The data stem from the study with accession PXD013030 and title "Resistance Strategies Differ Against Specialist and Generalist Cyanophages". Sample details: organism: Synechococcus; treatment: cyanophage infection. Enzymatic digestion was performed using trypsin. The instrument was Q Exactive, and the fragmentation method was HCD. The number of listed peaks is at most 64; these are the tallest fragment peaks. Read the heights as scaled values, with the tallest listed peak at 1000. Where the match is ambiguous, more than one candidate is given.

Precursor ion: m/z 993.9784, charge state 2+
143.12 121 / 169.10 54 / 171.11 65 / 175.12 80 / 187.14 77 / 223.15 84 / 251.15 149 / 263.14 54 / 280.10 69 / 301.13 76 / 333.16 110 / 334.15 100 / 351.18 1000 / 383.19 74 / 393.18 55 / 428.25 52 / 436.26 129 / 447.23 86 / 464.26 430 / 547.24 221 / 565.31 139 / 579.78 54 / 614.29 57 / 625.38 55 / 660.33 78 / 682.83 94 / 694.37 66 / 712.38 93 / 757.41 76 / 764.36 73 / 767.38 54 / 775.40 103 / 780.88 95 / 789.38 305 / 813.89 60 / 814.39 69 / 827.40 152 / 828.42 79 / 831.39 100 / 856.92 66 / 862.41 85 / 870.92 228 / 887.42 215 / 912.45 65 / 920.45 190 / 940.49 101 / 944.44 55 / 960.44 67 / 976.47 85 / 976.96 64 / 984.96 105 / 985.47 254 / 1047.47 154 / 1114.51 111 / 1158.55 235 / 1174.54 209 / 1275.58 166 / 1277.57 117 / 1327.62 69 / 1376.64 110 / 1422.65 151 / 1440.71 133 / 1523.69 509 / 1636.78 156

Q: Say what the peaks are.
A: 660.33: y5 | 831.39: y7 | 960.44: y8 | 1047.47: y9 | 1275.58: y11 | 1422.65: y12 | 1523.69: y13 | 1636.78: y14 | 887.42: y15²⁺ | 944.44: y16²⁺ | 351.18: b3 | 464.26: b4 | 565.31: b5 | 712.38: b6 | 827.40: b7 | 940.49: b8 | 1327.62: b12 | 1440.71: b13 | 789.38: b14²⁺ | 870.92: b15²⁺ | 920.45: b16²⁺ | 333.16: b3-H2O | 334.15: b3-NH3 | 447.23: b4-NH3 | 694.37: b6-H2O | 780.88: b14-NH3²⁺ | 862.41: b15-NH3²⁺ | 436.26: a4 | 985.47: precursor-NH3²⁺ | 223.15: int HI-CO | 251.15: int HI | 263.14: int YV | 301.13: int HY

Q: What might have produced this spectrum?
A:
  VNHITFDLSEGNLHYVE (99%)